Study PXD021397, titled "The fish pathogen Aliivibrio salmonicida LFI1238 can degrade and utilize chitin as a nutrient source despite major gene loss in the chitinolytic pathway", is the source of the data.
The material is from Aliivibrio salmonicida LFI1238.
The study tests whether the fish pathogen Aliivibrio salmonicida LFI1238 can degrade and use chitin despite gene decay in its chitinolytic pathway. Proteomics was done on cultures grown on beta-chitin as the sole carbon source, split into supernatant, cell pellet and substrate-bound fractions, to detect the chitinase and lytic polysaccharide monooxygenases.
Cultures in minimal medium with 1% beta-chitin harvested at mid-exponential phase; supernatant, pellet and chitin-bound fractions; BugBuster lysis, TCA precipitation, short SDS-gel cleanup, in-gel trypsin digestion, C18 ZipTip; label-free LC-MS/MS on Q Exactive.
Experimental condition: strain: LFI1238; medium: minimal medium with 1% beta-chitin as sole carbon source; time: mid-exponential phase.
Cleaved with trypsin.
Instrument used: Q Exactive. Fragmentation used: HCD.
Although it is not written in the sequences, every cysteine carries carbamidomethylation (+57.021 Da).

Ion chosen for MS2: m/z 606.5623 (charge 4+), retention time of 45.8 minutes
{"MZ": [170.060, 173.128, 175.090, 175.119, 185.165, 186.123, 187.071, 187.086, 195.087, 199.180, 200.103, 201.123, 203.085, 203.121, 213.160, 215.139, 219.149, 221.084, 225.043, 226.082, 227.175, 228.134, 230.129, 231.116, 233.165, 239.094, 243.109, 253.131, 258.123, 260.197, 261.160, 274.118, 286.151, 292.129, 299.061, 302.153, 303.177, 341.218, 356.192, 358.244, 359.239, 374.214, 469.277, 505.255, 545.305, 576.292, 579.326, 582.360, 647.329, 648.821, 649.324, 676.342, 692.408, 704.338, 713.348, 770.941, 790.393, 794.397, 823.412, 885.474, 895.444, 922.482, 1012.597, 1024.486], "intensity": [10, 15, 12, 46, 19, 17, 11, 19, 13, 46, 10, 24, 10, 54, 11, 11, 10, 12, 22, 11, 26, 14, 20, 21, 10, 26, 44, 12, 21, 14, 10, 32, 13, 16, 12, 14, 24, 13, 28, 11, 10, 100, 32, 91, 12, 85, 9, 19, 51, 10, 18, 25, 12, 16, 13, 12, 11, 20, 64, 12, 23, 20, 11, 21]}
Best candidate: LLNQITSDIESGKETFAAMAQR
Confidence: 99%
Modifications: none
Chemical formula: C103H171N29O36S
Calculated mass: 2422.2162 Da
Precursor error: +1.6 ppm
Explained intensity: 56%
Bonds covered: 16 of 21
Protein: Chaperone SurA (surA, B6EL50)
Residues: 306-327
Neutral mass: 2422.220 Da
Order not shown by the fragments: T6-D8, S11-K13
Fragment assignments: int. AM-CO at 175.09, y1 at 175.12, int. GK at 186.12, a2 at 199.18, int. AQ at 200.10, int. AM at 203.09, int. IT at 215.14, b2 at 227.18, int. LN at 228.13, int. NQ at 243.11, y4²⁺ at 253.13, y2-NH3 at 286.15, y2 at 303.18, b3 at 341.22, int. LNQ at 356.19, y3 at 374.21, b4 at 469.28, y4 at 505.26, y5 at 576.29, b5 at 582.36, y6 at 647.33, y12²⁺ at 648.82, y13-H2O²⁺ at 704.34, y13²⁺ at 713.35, y7 at 794.40, b8 at 885.47, y8 at 895.44, y9 at 1024.49
Likely co-fragmented peptide: GSFVFMADLAR, 2+, precursor 607.31. Ions: b3 at 292.13, y3 at 359.24, y5 at 545.31, y6 at 676.34, y7 at 823.41, y8 at 922.48